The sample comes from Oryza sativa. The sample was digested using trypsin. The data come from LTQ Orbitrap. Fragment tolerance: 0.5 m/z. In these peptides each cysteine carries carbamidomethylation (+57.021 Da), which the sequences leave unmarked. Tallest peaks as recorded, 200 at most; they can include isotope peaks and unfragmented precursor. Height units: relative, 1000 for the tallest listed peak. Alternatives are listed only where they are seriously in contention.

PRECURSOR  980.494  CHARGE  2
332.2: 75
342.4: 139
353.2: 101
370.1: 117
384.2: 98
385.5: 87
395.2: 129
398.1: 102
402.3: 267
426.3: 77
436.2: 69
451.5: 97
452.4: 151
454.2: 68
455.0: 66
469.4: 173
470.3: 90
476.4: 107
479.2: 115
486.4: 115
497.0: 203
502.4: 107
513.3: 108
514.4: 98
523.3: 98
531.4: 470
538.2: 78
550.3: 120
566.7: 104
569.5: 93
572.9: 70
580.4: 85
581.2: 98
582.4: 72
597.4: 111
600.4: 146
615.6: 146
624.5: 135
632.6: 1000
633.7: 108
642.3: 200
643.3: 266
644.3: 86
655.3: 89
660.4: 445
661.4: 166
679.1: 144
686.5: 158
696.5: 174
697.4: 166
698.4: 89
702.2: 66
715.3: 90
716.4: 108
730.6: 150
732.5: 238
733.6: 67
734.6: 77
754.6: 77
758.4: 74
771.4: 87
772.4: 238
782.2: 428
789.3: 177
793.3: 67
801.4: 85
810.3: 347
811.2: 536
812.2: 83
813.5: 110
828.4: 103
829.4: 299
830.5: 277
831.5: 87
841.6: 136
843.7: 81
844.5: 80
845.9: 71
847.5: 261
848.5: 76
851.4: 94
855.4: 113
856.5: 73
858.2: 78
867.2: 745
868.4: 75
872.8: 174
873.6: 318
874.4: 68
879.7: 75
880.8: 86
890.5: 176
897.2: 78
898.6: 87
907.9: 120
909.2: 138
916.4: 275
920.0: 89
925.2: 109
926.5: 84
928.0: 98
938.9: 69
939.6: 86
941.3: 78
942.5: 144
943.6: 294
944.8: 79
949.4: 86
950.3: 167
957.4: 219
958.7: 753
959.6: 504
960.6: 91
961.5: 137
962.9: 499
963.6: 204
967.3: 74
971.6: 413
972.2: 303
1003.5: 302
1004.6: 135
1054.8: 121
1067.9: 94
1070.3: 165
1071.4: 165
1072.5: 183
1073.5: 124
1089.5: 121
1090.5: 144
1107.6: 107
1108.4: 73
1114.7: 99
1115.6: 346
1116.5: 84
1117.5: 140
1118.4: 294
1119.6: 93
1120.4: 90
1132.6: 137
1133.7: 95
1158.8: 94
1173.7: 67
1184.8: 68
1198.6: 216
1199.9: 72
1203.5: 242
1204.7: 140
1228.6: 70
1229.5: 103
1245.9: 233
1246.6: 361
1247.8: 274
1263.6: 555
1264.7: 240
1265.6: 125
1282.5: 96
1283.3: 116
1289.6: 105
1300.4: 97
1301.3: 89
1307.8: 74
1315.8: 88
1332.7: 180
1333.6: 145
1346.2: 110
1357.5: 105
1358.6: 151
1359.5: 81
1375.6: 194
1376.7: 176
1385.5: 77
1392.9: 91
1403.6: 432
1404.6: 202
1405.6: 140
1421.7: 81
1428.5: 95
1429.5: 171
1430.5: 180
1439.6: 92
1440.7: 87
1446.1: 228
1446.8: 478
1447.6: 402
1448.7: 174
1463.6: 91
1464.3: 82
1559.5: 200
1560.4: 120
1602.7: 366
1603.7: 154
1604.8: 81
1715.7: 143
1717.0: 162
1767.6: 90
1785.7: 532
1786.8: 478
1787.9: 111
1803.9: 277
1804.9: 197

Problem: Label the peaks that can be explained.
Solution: 402.3 = y3 | 531.4 = y4 | 660.4 = y5 | 890.5 = y7 | 1003.5 = y8 | 1132.6 = y9 | 1263.6 = y10 | 632.6 = y10^2 | 732.5 = y12^2 | 782.2 = y13^2 | 867.2 = y15^2 | 697.4 = b8 | 828.4 = b9 | 384.2 = y3-18 | 513.3 = y4-18 | 771.4 = y6-18 | 772.4 = y6-17 | 1115.6 = y9-17 | 1246.6 = y10-17 | 1375.6 = y11-17 | 479.2 = b6-18 | 550.3 = b7-18 | 469.4 = a6 | 810.3 = y14^2 or b9-18 | 971.6 = parent-18^2 | 661.4 = y5 M+1 | 698.4 = b8 M+1 | 1004.6 = y8 M+1 | 1116.5 = y9-17 M+1 | 1133.7 = y9 M+1 | 1247.8 = y10-17 M+1 | 1264.7 = y10 M+1 | 1376.7 = y11-17 M+1

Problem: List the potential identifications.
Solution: AGVLGVAEMELTEEEARR
Probability: 0.99

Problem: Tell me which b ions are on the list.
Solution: b8 and b9.